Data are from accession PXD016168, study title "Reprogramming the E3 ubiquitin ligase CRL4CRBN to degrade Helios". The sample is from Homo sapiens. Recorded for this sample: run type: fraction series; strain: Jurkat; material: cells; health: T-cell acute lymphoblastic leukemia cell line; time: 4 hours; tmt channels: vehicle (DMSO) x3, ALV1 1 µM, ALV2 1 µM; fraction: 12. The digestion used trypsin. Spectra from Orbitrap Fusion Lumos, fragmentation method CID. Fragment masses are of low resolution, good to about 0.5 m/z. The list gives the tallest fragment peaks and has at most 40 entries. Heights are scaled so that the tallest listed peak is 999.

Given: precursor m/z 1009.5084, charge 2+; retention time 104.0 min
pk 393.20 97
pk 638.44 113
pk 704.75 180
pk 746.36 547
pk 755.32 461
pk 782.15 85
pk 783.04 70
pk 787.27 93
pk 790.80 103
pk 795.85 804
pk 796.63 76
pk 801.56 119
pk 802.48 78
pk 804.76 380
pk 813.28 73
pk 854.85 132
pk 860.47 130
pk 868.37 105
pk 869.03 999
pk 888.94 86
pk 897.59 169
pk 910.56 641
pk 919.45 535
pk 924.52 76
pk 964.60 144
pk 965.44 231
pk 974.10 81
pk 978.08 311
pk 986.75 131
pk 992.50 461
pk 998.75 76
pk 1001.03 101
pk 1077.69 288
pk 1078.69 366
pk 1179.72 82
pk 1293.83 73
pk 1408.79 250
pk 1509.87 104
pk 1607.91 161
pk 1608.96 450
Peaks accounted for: 638.44 b4; 801.56 b5; 964.60 b6; 1077.69 b7; 1607.91 b12; 804.76 b12++; 393.20 y3-H2O; 924.52 y8-NH3; 802.48 b5 M+1
Candidate sequences:
1. [TMT6plex]-IASHYYITNDTVQTY, confident
Mods: a TMT 6/10/11-plex tag on the N-terminus
Chemical formula: C89[13C]4H137N20[15N]O29
Theoretical neutral mass: 2016.9996 Da
Matched intensity: 15%
Cleavages seen: 5 of 14
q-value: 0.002
Protein match: U5 small nuclear ribonucleoprotein 200 kDa helicase (SNRNP200, O75643)
Protein positions: 987-1001
Cleavage: one end was not made by the enzyme